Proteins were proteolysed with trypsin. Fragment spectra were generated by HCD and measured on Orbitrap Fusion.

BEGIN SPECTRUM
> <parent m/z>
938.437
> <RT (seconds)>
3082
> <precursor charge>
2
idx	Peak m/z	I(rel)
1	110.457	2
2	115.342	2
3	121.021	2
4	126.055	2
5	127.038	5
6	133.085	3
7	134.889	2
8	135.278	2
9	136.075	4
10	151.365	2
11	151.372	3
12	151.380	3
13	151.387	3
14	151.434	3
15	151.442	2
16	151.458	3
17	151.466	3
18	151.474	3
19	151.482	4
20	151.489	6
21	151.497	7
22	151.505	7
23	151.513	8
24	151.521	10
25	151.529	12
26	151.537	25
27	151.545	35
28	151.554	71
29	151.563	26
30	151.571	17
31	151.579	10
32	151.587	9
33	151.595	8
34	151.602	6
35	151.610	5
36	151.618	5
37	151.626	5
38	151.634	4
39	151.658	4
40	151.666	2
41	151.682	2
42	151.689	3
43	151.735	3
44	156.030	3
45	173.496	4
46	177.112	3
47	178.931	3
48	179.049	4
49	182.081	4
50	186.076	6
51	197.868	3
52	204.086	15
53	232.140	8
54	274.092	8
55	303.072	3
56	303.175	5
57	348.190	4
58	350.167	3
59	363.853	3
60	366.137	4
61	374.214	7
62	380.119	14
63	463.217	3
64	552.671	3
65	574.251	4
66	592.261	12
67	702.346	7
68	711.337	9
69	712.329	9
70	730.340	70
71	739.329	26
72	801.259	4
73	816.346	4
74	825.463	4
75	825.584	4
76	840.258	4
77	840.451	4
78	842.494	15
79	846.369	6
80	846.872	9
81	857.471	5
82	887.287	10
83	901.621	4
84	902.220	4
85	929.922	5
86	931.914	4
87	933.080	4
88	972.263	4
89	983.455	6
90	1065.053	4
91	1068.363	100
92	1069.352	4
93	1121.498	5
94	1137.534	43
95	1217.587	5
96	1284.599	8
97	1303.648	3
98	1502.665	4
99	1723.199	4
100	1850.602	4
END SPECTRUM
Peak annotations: y2 +GR at 232.140; y3 +A at 303.175; y4 +A at 374.214; y10 at 1137.534; y11 +F at 1284.599; y14++ +YDE at 846.369; b3 +AIY at 348.190; b4 +D at 463.217; b5 +E at 592.261; b6 +F at 739.329; b12 at 1502.665; b5-H2O at 574.251; a6 at 711.337; p-NH3++ at 929.922; imm. Y at 136.075; y14++ M+1 at 846.872
Best match: AIYDEFPEM[+15.9949]YNLAAGR
Chance of being right: 95%
PTMs: oxidation on M9
Intensity explained: 18%
Backbone bonds with an ion: 8 of 15
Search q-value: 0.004
Neutral mass: 1874.859 Da
Cleavage: one end was not made by the enzyme
Order taken from the database: A1-I2, P7-L12, G15-R16